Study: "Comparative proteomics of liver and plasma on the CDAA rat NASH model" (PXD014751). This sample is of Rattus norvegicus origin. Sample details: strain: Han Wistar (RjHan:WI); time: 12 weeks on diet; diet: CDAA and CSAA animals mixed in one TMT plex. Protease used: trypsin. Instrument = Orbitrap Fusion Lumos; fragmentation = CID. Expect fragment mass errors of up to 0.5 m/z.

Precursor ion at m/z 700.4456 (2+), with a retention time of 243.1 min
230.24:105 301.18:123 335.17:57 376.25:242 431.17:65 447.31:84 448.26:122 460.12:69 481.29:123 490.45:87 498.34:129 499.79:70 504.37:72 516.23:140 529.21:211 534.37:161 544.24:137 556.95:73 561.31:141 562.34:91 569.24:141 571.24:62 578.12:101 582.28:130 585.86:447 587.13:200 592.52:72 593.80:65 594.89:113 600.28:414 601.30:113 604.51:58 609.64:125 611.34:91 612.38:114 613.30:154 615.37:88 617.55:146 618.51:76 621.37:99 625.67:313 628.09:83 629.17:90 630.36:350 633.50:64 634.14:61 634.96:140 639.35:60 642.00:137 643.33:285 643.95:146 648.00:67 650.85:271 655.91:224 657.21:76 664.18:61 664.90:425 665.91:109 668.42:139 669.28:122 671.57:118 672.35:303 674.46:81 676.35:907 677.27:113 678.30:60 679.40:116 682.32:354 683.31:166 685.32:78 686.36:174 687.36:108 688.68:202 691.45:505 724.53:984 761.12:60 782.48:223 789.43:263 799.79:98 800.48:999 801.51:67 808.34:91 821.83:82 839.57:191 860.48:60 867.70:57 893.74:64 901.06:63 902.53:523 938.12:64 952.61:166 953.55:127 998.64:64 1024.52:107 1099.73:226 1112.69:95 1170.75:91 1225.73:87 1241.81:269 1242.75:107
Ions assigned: 498.34 y4 | 611.34 y5 | 724.53 y6 | 839.57 y7 | 952.61 y8 | 1099.73 y9 | 301.18 b1 | 448.26 b2 | 561.31 b3 | 676.35 b4 | 789.43 b5 | 902.53 b6 | 1112.69 b8 | 1225.73 b9 | 481.29 y4-NH3 | 691.45 prec-H2O 2+ | 677.27 b4 isotope | 953.55 y8 isotope
Proposed sequence: (tmt)-AFLDLLPLIR, probability 0.99
Theoretical neutral mass: 1398.8802 Da
Mass error: -2.5 ppm
Matched intensity: 29%
Bonds covered: 8 of 9
Protein: Peroxisomal acyl-coenzyme A oxidase 2 (Acox2, P97562)
Protein positions: 608-617
Species: Rattus norvegicus
Precursor neutral mass: 1398.877 Da
Order taken from the database: P7-L8